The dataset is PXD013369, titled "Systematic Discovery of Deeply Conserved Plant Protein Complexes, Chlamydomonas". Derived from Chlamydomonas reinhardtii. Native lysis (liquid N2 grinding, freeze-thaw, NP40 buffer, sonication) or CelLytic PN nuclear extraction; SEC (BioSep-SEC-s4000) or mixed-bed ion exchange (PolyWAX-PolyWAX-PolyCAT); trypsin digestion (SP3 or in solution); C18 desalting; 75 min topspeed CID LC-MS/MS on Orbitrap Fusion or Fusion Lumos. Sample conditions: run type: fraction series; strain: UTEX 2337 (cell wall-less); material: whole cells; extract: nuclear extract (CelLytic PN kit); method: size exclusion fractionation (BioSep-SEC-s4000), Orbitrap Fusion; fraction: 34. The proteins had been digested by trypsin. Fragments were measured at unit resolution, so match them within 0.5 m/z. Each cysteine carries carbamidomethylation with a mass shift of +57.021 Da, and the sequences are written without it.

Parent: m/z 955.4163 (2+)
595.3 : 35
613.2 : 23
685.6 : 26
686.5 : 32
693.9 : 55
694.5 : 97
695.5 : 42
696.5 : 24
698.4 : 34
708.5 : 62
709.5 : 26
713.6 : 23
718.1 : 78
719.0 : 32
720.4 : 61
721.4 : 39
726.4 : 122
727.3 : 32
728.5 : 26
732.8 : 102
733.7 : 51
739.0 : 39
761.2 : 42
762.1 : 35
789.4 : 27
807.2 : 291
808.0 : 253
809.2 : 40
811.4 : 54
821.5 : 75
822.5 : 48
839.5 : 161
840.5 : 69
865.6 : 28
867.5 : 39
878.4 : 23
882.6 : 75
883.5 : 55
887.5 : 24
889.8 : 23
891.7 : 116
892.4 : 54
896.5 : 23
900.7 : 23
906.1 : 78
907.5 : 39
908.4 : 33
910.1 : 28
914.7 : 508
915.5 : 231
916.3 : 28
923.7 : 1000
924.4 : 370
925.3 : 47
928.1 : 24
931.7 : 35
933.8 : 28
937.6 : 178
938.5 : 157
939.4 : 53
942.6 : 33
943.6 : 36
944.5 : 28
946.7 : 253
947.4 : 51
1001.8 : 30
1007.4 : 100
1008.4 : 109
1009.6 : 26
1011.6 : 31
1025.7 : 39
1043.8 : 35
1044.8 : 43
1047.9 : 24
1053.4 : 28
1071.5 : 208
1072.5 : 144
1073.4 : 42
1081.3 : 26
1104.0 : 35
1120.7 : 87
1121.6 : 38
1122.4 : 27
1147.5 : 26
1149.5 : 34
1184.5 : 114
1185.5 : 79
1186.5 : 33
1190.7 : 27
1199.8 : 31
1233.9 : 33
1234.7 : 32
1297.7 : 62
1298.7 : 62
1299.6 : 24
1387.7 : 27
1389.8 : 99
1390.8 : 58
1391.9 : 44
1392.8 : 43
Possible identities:
1. ECVSHLIGM[Oxidation]M[Oxidation]GGSCALR	secure
Precursor mass error: -7.0 ppm | Backbone bonds with an ion: 6 of 16 | Order not fixed by the main ion series: E1-H5, G11-R17
Peak labels:
720.4	y7
867.5	y8
1071.5	y10
1184.5	y11
1297.7	y12
726.4	b6
839.5	b7
896.5	b8
1190.7	b10
595.3	b5-H2O
821.5	b7-H2O
878.4	b8-H2O
698.4	a6
946.7	parent-H2O 2+
727.3	b6 M+1
822.5	b7-H2O M+1
840.5	b7 M+1
1072.5	y10 M+1
1185.5	y11 M+1
1298.7	y12 M+1